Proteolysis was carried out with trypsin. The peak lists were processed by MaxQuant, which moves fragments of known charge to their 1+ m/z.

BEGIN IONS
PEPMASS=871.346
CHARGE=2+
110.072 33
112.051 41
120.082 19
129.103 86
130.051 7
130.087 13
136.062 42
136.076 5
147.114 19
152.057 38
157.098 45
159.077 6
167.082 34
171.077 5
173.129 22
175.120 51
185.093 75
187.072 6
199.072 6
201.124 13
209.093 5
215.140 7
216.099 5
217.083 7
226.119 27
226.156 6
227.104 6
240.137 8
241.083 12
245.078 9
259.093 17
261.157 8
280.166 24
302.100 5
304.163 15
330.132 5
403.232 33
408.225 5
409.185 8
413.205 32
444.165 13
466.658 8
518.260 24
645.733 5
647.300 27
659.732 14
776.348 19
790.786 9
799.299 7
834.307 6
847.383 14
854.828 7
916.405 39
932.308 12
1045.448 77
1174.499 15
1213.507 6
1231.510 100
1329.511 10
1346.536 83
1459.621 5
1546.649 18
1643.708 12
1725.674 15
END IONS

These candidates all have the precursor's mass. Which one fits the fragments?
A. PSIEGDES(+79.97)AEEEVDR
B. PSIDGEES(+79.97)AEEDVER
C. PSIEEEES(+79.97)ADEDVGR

Candidate B.

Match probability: 99%
What each peak is: 1231.51 [y11-H3PO4], 1346.54 [y12-H3PO4], 1045.45 [y9-H3PO4], 185.09 [b2], 175.12 [y1], 157.10 [a2], 916.41 [y8-H3PO4], 167.08 [b2-H2O], 403.23 [y3], 413.21 [b4], 647.30 [y5], 280.17 [b3-H2O], 518.26 [y4], 173.13 [int SI-CO], 776.35 [y6], 1546.65 [y14-H3PO4], 259.09 [int EE], 1174.50 [y10-H3PO4], 304.16 [y2], 847.38 [y7], 201.12 [int SI], 241.08 [int EE-H2O], 245.08 [int ED], 217.08 [int ED-CO], 187.07 [int GE], 159.08 [int GE-CO], 1459.62 [y13-H3PO4], 302.10 [int DGE], 330.13 [int AEE]